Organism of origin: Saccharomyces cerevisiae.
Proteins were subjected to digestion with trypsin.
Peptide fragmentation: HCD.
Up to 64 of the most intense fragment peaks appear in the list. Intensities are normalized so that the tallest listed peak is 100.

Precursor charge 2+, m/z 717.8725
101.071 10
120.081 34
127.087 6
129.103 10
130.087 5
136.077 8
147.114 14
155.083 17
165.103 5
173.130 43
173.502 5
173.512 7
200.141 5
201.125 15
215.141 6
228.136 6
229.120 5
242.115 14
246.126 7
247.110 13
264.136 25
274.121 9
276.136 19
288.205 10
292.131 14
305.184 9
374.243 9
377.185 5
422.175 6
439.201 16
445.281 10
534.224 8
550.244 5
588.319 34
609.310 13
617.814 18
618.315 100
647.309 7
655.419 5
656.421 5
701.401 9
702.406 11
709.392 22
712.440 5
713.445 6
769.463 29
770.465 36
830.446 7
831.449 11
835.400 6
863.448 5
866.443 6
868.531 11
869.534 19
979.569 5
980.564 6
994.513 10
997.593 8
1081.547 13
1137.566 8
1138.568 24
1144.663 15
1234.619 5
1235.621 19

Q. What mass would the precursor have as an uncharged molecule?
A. 1433.730 Da; that is (m/z − 1.00728) times 2.

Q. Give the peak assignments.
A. y(1) = 147.114, y(3) = 305.184, y(5) = 588.319, y(6) = 701.401, y(7) = 830.446, y(10) = 1137.566, y(11) = 1234.619, y(11)++ = 617.814, b(2) = 201.125, y(1)-H2O = 129.103, y(1)-NH3 = 130.087, a(2) = 173.130, PGS internal = 242.115, PGSYE internal = 534.224, PGSYEL internal = 647.309, imm Y = 136.077

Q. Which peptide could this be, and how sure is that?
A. TVPGSYELPWGTK
Reliability: firm, 99%

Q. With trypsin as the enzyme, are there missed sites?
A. None present.

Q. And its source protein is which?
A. 6,7-dimethyl-8-ribityllumazine synthase (RIB4, P50861), residues 57 to 69.

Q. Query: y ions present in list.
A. y1, y3, y5, y6, y7, y10 and y11.